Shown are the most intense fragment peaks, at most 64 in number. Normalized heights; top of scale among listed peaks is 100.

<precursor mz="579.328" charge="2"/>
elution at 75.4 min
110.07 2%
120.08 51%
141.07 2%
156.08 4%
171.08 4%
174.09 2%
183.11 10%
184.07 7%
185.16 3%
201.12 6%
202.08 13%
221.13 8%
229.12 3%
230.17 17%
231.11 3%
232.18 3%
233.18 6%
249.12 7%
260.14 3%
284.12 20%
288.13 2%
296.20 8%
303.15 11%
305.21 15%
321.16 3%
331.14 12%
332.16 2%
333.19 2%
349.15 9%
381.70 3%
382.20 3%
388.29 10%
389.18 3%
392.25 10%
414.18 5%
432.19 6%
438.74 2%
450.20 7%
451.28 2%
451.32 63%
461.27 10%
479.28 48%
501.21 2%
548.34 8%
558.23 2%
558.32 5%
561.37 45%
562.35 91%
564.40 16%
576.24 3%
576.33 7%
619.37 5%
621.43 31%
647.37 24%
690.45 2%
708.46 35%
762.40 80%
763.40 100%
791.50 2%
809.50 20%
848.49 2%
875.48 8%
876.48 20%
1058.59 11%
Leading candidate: SGGFSITGK[TMTpro]
Match confidence: doubtful, 35%
Other candidates: SGGFSTIGK[TMTpro] (doubtful, 5%)
The peaks leave doubt about the order of one residue pair.
Interpreted peaks for the leading candidate: 451.32 y1+, 120.08 imm. F, 809.50 y5+, 305.21 cleaved tag, 202.08 b3+, 331.14 b4-H2O+, 349.15 b4+, 184.07 b3-H2O+, 321.16 a4+, 174.09 a3+, 791.50 y5-H2O+

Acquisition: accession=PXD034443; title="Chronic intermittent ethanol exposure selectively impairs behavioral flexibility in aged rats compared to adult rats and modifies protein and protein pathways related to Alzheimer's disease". The sample was sourced from Rattus norvegicus. Recorded for this sample: material: hippocampus; time: young adult (8 weeks old at start); tmt mix: ethanol gavage and water gavage rats; fraction: 1. The protease used was trypsin. Instrument: Q Exactive HF.